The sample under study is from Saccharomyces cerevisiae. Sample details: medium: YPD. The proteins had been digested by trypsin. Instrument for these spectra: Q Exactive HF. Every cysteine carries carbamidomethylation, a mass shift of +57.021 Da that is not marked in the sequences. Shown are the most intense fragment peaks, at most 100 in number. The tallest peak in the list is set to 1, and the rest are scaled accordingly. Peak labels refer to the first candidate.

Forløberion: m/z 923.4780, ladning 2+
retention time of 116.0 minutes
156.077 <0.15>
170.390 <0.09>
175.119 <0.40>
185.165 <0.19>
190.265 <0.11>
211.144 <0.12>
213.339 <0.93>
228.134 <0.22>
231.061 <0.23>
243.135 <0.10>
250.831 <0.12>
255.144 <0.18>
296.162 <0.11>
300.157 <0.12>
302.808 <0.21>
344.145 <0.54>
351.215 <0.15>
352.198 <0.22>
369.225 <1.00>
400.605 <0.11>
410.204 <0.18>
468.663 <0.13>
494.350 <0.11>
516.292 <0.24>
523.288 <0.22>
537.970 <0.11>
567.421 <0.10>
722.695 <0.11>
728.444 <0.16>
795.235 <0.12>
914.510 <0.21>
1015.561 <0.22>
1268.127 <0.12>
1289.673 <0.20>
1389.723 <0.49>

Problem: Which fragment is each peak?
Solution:
* 175.119 = y1
* 231.061 = b2
* 255.144 = y2-NH3
* 344.145 = b3
* 351.215 = y3-H2O
* 352.198 = y3-NH3
* 369.225 = y3
* 516.292 = y4
* 728.444 = y6
* 914.510 = y8
* 1015.561 = y9
* 1389.723 = y12

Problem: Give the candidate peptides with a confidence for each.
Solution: DDLITCLTGEVIFPPR, high, 90%

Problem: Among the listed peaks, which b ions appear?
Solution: b2 and b3.

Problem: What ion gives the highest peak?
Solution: At m/z 369.225 the ion is y3, which denotes the last 3 residues (PPR), charge 1+.

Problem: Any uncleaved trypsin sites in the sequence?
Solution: Missed cleavages: none.